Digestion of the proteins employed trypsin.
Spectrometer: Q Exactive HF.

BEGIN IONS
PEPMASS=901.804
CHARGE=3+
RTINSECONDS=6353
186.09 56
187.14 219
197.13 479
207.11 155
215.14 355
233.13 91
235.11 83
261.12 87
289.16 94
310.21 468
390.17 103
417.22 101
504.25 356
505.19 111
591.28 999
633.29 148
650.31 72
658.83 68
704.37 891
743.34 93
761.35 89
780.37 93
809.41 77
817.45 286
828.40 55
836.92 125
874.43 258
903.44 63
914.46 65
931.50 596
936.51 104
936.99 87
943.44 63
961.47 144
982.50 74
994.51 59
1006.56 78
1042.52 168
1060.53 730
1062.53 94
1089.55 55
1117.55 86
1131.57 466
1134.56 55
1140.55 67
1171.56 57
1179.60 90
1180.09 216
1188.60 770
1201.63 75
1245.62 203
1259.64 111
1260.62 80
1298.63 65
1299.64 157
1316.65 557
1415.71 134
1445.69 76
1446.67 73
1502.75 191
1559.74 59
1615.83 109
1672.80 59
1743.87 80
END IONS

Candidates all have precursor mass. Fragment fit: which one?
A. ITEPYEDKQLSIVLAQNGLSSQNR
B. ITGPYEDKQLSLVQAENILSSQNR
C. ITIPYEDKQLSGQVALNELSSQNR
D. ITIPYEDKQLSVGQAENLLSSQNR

D

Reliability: 99%
Assignments:
289.16: y2
417.22: y3
504.25: y4
591.28: y5
704.37: y6
817.45: y7
931.50: y8
1060.53: y9
1131.57: y10
1259.64: y11
1316.65: y12
658.83: y12(2+)
1415.71: y13
1502.75: y14
1615.83: y15
1743.87: y16
936.51: y17(2+)
1188.60: y21(2+)
215.14: b2
1201.63: b10
914.46: y8-NH3
1042.52: y9-H2O
1298.63: y12-H2O
1299.64: y12-NH3
650.31: y12-NH3(2+)
1179.60: y21-H2O(2+)
1180.09: y21-NH3(2+)
197.13: b2-H2O
310.21: b3-H2O
187.14: a2
186.09: internal GQ
233.13: internal PY-CO
261.12: internal PY
390.17: internal PYE
633.29: internal PYEDK
761.35: internal PYEDKQ